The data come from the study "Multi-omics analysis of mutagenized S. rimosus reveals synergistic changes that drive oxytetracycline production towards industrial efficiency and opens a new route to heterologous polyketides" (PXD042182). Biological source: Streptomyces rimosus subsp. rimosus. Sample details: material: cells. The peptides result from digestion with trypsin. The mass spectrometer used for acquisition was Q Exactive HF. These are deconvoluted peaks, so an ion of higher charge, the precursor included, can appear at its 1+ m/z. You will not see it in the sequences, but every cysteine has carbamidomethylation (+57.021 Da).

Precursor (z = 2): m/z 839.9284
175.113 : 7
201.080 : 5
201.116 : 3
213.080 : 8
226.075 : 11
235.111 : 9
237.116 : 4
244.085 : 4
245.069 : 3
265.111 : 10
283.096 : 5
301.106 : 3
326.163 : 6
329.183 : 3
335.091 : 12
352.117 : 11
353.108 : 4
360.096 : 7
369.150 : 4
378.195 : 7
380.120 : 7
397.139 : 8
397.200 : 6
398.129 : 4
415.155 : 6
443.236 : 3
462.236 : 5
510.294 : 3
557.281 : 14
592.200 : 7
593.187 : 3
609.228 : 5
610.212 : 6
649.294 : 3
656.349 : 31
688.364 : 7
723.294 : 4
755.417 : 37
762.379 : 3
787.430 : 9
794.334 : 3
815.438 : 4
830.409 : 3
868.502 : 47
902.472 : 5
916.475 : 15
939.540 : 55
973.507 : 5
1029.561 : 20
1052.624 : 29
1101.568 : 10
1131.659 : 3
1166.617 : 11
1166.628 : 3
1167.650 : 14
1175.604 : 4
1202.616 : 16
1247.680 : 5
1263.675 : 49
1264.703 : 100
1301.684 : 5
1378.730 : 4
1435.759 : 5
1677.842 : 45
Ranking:
1. ENGNPDLALVVNNGPR (confident, 99%)
Chemical formula: C70H115N23O25
Calculated mass: 1677.8434 Da
Precursor mass error: -0.7 ppm
Bond coverage: 10 of 15
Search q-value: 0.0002
Protein: Arginine biosynthesis bifunctional protein ArgJ (argJ, A0ABY3ZCK8)
Position in protein: 20-35
Organism: Streptomyces rimosus
Order not fixed by the main ion series: E1-N2, G3-N4, N13-R16
Assignments:
m/z 398.129: b4-NH3
m/z 415.155: b4
m/z 443.236: y4
m/z 510.294: int PDLAL
m/z 557.281: y5
m/z 609.228: b6-H2O
m/z 610.212: b6-NH3
m/z 656.349: y6
m/z 723.294: b7-NH3
m/z 755.417: y7
m/z 794.334: b8-NH3
m/z 868.502: y8
m/z 939.540: y9
m/z 1052.624: y10
m/z 1167.650: y11
m/z 1247.680: y12-NH3
m/z 1264.703: y12
m/z 1435.759: y14